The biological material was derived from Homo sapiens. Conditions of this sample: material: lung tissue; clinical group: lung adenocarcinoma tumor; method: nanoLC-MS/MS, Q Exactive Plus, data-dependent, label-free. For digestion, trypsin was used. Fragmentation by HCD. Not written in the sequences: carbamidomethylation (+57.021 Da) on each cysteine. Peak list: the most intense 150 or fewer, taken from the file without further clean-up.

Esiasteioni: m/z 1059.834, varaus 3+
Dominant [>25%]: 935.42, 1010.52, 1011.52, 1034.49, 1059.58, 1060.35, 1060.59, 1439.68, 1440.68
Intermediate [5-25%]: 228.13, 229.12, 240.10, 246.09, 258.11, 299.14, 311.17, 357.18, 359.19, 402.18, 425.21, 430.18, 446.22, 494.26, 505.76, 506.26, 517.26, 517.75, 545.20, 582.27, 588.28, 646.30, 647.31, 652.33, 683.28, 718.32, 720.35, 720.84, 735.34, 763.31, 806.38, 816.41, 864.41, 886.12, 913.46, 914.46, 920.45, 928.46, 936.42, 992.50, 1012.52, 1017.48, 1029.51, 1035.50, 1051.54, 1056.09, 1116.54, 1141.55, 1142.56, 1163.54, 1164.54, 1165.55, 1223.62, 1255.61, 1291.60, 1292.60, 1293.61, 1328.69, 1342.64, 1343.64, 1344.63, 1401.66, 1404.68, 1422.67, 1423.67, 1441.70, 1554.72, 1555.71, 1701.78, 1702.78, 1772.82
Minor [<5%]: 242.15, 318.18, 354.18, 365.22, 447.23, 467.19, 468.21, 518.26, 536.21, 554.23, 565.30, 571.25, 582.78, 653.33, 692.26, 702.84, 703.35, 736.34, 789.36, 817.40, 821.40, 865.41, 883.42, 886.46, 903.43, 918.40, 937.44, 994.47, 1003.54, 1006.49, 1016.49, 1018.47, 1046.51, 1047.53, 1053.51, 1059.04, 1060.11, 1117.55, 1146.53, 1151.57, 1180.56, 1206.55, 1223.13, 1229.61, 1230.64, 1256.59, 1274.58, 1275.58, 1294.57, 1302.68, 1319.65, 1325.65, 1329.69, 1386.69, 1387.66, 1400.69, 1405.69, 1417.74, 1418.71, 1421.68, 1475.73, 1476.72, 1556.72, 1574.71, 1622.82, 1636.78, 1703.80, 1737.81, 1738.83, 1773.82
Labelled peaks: y10 (1010.52); y10 M+1 (1011.52); y14 (1439.68); b8 (935.42); y14 M+1 (1440.68); b9 (1034.49); y10(2+) (505.76); b11 (1291.60); y9 (913.46); y3 (359.19); b10 (1163.54); y15 (1554.72); y14(2+) (720.35); y6 (646.30); PSN internal (299.14); b8 M+1 (936.42); y11 (1141.55); b9 M+1 (1035.50); y10(2+) M+1 (506.26); b11 M+1 (1292.60); y10 M+2 (1012.52); b10 M+1 (1164.54); y14 M+2 (1441.70); b7 (806.38); EQ internal (258.11); PSNM internal (430.18); b9-NH3 (1017.48); b6 (735.34); y16 M+1 (1702.78); EQ-H2O internal (240.10); b12 (1404.68); b3 (311.17); y15 M+1 (1555.71); y13 (1342.64); y14(2+) M+1 (720.84); y14-NH3 (1422.67); y13 M+1 (1343.64); y8 (816.41); y4 (446.22); y12 (1255.61); y10-H2O (992.50); y9 M+1 (914.46); EV internal (229.12); b5 (588.28); y11 M+1 (1142.56); VEQ internal (357.18); y14-NH3 M+1 (1423.67); y5 (517.26); y16 (1701.78); y13 M+2 (1344.63); PPGIE internal (494.26); b4 (425.21); b6-NH3 (718.32); b10 M+2 (1165.55); NM internal (246.09); y17 (1772.82); b11 M+2 (1293.61); y6 M+1 (647.31); y17 M+1 (1773.82); b9-H2O (1016.49); QI internal (242.15); b11-NH3 (1274.58); y16 M+2 (1703.80); b7-NH3 (789.36); b8-NH3 (918.40); b12 M+1 (1405.69); y15 M+2 (1556.72); b12-H2O (1386.69); b5-NH3 (571.25); PPGI internal (365.22); FAEV internal (447.23); b15 (1737.81); b12-NH3 (1387.66); b13 (1475.73); b11-NH3 M+1 (1275.58); PPGIEA internal (565.30); b15 M+1 (1738.83); parent-H2O(3+) (1053.51); a9 (1006.49); b9-NH3 M+1 (1018.47); y14-H2O (1421.68); b13 M+1 (1476.72); b6 M+1 (736.34)
Putative IDs:
- NPVNYFAEVEQIAFDPSNMPPGIEASPDK at M+1, probability 90%
Modified residues: none
Formula: C142H210N34O47S
Intensity explained: 69%